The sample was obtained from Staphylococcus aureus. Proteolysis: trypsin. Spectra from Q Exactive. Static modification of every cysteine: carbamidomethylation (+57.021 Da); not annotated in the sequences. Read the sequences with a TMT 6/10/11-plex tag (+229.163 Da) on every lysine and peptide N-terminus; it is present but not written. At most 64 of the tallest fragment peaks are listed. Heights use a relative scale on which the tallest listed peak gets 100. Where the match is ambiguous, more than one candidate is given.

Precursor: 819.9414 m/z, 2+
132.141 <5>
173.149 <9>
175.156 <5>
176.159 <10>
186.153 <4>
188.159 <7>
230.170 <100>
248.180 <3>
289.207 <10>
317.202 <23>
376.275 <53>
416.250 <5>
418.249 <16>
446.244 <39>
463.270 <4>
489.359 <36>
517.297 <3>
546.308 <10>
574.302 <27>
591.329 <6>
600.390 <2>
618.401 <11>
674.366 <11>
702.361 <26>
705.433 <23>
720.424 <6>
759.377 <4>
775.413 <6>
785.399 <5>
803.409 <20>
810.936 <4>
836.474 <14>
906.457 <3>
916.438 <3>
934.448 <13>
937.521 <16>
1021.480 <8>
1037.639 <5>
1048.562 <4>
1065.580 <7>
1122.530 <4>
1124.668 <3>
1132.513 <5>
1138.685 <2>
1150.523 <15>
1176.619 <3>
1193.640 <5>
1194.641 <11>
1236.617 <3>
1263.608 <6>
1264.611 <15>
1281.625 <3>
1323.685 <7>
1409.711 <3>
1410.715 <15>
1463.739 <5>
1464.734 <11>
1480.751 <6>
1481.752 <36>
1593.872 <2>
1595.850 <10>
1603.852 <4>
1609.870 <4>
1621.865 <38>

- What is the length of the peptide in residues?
  10 residues in total.

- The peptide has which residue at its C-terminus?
  Residue: lysine (K).

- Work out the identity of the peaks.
  230.170	intact tag
289.207	a1+
317.202	b1+
376.275	y1+
418.249	a2+
446.244	b2+
489.359	y2+
546.308	a3+
574.302	b3+
600.390	y3-H2O+
618.401	y3+
674.366	a4+
702.361	b4+
705.433	y4+
775.413	a5+
785.399	b5-H2O+
803.409	b5+
810.936	prec-H2O++
836.474	y5+
906.457	a6+
916.438	b6-H2O+
934.448	b6+
937.521	y6+
1021.480	b7+
1048.562	y7-NH3+
1065.580	y7+
1122.530	a8+
1132.513	b8-H2O+
1150.523	b8+
1176.619	y8-NH3+
1193.640	y8+
1263.608	b9+

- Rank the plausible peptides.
  SEQQTMSELK
Estimated probability: 99%

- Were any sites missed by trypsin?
  Zero missed sites.

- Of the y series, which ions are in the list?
  y1, y2, y3, y4, y5, y6, y7 and y8.

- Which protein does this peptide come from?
  Phenylalanine--tRNA ligase alpha subunit (pheS, P68849), residues 2 to 11 (not unique: other genes encoding it, 2).

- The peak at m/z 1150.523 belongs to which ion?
  The peak at m/z 1150.523 is the ion b8+, which here means the first 8 residues (SEQQTMSE), charge 1+.